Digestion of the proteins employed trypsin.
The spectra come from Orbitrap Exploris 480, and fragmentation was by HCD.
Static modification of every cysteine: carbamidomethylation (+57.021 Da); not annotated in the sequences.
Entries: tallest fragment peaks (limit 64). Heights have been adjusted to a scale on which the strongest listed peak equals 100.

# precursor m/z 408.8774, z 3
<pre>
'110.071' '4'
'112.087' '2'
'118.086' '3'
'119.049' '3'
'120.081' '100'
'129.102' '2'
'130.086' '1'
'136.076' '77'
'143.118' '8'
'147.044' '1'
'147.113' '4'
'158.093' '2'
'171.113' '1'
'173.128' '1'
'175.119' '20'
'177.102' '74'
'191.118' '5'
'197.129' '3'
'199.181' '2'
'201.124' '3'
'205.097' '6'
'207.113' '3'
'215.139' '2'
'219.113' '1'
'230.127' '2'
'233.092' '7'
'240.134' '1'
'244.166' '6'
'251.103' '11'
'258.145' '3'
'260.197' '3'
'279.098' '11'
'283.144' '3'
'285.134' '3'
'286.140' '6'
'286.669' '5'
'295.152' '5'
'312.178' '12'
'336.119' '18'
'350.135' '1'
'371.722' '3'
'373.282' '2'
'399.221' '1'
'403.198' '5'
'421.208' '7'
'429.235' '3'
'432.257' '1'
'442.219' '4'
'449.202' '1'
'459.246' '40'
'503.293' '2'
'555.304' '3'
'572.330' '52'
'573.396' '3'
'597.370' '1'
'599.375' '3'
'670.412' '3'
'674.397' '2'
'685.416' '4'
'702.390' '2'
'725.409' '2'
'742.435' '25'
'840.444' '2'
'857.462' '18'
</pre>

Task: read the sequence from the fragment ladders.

A neutral mass of 1223.610 Da follows from the precursor at m/z 408.8774 with charge 3+.

Starting from water plus a proton (19.018), the y series reads from the C-terminus:
y1 175.119: +156.101 = R
y2 312.178: +137.059 = H
y3 459.246: +147.068 = F
y4 572.330: +113.084 = L/I
y5 685.416: +113.086 = L/I
y6 742.435: +57.019 = G
y7 857.462: +115.027 = D
From the last y ion to the whole peptide (MH+): 367.16 = a stretch of undetermined residues

That gives (367.16 Da)DGLLFHR; these steps do not settle the rest. Any L could be I.

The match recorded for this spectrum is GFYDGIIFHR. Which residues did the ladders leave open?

The gap of 367.16 is GFY, calculated 367.153.
Calculated mass 1223.609 Da; observed 1223.610 Da.

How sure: 99%
Peak identities: Imm-H = 110.07 | Imm-R-NH3 = 112.09 | Imm-F = 120.08 | Imm-Y = 136.08 | int. GI-CO = 143.12 | y_1-NH3 = 158.09 | int. GI = 171.11 | y_1 = 175.12 | a_2 = 177.10 | b_2 = 205.10 | y_3++ = 230.13 | int. YD-CO = 251.10 | int. YD = 279.10 | int. FH = 285.13 | int. DGI = 286.14 | y_4++ = 286.67 | y_2-NH3 = 295.15 | y_2 = 312.18 | int. YDG = 336.12 | y_6++ = 371.72 | int. DGII = 399.22 | precursor-NH3+++ = 403.20 | y_7++ = 429.24 | y_3-NH3 = 442.22 | int. YDGI = 449.20 | y_3 = 459.25 | y_4-NH3 = 555.30 | y_4 = 572.33 | y_5 = 685.42 | y_6-NH3 = 725.41 | y_6 = 742.44 | y_7-NH3 = 840.44 | y_7 = 857.46